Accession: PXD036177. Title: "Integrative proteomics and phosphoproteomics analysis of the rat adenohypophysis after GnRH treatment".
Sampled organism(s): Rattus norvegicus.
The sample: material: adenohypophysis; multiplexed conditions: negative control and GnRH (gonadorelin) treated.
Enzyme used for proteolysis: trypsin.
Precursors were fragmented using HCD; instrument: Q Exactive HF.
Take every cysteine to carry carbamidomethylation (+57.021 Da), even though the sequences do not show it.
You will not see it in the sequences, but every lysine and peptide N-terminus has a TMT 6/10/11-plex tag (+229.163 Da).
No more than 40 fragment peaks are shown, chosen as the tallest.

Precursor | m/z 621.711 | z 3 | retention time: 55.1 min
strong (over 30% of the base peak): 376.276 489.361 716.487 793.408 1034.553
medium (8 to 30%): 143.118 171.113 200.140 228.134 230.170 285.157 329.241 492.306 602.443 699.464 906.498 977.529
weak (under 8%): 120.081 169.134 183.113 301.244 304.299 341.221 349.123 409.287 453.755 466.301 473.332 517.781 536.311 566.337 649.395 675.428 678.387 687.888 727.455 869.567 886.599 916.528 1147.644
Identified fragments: y1 +K at 376.28; y2 +I at 489.36; y3 +L at 602.44; y4 +N at 716.49; y6 +GL at 886.60; b1 +V at 329.24; b2 +Y at 492.31; b3 +W at 678.39; b4 +D at 793.41; b5 +L at 906.50; b6 +A at 977.53; b7 +G at 1034.55; b8 +L at 1147.64; y4-NH3 at 699.46; y6-NH3 at 869.57; a1 at 301.24; internal GL-CO at 143.12; internal GL at 171.11; internal LN-CO at 200.14; internal LN at 228.13; internal GLN at 285.16; internal LNL at 341.22; whole tag at 230.17
Leading candidate: VYWDLAGLNLIK (99%)
Modified residues: only the fixed ones; Molecular formula: C84[13C]8H145N17[15N]2O21; Calculated mass: 1862.1072 Da; Intensity explained: 86%; Backbone bonds with an ion: 11 of 11; Protein's organism: Rattus norvegicus; Measured neutral mass: 1862.111 Da; Stretches of unproven order: none